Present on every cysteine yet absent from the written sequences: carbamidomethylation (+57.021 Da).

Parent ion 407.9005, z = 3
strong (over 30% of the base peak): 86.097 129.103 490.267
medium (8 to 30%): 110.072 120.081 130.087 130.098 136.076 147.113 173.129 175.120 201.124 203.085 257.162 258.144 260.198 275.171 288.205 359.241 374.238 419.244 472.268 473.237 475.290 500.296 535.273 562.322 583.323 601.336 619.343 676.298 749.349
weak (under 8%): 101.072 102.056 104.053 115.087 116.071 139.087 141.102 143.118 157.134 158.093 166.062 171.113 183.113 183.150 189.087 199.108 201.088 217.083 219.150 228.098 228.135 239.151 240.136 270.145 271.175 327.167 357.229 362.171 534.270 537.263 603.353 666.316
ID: KFVDIGSTVQK (prob. 99%)
Chemical formula: C55H92N14O17
Precursor error: +2.6 ppm
Intensity explained: 57%
Cleavages seen: 7 of 10
Protein: Orotidine 5'-phosphate decarboxylase (SMACR_07225, A0A8S8ZL45)
Species: Sordaria macrospora
Peak labels: 86.10 (imm L/I), 101.07 (imm Q), 120.08 (imm F), 129.10 (y1-H2O), 130.09 (y1-NH3), 143.12 (internal-IG-CO), 147.11 (y1), 171.11 (internal-IG), 173.13 (internal-TV-CO), 183.11 (internal-TV-H2O), 189.09 (internal-ST), 201.12 (internal-TV), 228.14 (internal-VQ), 257.16 (y2-H2O), 258.14 (y2-NH3), 275.17 (y2), 357.23 (b3-H2O), 362.17 (internal-FVD), 374.24 (y3), 473.24 (b4-NH3), 475.29 (y4), 490.27 (b4), 562.32 (y5), 601.34 (y6-H2O), 603.35 (b5), 619.34 (y6)

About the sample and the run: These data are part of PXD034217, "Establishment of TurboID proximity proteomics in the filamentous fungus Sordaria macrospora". The sample was taken from Sordaria macrospora. Conditions of this sample: material: mycelium; medium: Sordaria Westergaard's medium with 50 nM biotin and 40 mg/L arginine; time: 4 days growth; treatment: biotin boost 10 µM, 30 min; extract: biotin affinity purification (Strep-Tactin). The digestion used trypsin. The instrument in this experiment was Q Exactive HF. Fragment peaks have been charge-reduced to 1+ wherever their charge could be determined.